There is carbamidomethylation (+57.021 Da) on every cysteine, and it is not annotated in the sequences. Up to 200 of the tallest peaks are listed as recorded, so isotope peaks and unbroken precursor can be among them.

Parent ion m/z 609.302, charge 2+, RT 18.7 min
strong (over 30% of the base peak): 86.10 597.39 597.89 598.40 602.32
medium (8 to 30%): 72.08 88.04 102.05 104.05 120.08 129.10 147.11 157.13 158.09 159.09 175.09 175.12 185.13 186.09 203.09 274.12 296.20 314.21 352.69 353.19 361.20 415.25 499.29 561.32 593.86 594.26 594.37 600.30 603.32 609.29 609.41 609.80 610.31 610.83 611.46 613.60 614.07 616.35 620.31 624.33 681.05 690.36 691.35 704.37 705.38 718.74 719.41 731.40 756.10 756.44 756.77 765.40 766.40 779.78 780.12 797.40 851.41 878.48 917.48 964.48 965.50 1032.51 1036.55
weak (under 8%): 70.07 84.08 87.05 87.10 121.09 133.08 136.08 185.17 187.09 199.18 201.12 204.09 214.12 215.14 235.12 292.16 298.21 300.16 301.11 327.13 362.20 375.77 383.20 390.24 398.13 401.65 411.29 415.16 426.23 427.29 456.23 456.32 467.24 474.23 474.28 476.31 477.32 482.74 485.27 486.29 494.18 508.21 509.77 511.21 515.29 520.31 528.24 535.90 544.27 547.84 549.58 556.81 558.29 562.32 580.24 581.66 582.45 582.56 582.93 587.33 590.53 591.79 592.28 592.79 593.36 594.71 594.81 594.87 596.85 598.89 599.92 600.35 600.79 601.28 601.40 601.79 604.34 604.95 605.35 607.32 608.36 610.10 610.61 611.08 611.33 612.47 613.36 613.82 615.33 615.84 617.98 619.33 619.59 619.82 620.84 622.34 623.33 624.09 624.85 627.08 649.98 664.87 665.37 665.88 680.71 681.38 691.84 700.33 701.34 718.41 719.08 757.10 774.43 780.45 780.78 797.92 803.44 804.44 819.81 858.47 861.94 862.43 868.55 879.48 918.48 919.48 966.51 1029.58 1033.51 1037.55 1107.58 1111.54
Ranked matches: {"NADNLESIWR": "98%"}
Chemical formula: C52H80N16O18
Explained intensity: 16%
Bond coverage: 8 of 9
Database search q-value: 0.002
Neutral mass: 1216.589 Da
Specificity: one end was not made by the enzyme
Order taken from the database: N1-A2
Marked peaks:
imm L/I: 86.10
a1: 87.05
imm L/I iso1: 87.10
imm E: 102.05
a2: 158.09
y1: 175.12
b2: 186.09
b3: 301.11
y2: 361.20
y2 iso1: 362.20
b4-NH3: 398.13
b4: 415.16
y3: 474.28
b5: 528.24
y4: 561.32
y4 iso1: 562.32
precursor-NH3 2+: 600.79
y5: 690.36
y6: 803.44
y6 iso1: 804.44
y7: 917.48
y7 iso1: 918.48
y7 iso2: 919.48
y8: 1032.51
y8 iso1: 1033.51

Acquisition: Proteolysis: trypsin. Frag. method: CID.